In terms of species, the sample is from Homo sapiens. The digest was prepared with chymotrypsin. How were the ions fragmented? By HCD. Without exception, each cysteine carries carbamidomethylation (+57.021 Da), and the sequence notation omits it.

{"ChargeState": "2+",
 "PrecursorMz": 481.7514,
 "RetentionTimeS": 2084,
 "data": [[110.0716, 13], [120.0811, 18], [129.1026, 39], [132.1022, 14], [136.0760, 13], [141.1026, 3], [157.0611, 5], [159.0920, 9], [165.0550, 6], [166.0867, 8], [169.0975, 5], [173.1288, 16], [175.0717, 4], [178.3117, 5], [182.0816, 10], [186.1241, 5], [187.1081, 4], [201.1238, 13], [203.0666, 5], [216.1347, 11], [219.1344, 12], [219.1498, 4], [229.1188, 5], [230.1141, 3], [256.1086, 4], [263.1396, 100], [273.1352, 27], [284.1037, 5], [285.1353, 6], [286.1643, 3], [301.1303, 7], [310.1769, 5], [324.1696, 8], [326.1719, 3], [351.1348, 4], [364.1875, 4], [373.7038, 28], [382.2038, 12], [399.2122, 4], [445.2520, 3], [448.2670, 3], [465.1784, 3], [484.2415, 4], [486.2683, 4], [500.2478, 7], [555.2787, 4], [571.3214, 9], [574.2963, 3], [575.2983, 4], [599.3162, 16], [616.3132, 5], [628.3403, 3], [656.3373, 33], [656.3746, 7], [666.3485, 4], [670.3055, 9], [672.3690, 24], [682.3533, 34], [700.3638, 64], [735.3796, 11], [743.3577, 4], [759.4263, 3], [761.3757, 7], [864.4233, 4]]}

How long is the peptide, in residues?
8 amino acid residues.

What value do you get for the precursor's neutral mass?
It is 961.488 Da, since (m/z − 1.00728) × 2 gives that value.

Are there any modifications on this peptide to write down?
No reportable modification.

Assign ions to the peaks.
166.0867  y1
263.1396  y2
364.1875  y3
500.2478  b4
599.3162  b5
700.3638  b6
399.2122  b7^2
682.3533  b6-H2O
187.1081  a2
571.3214  a5
672.3690  a6
486.2683  REVT internal
120.0811  imm(F)

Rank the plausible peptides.
1) VDREVTPF [confident, 98%]

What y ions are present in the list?
y1, y2 and y3.

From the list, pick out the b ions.
b4, b5, b6 and b7.

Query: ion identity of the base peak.
Identity of m/z 263.1396: y2 - the last 2 residues (PF), charge 1+.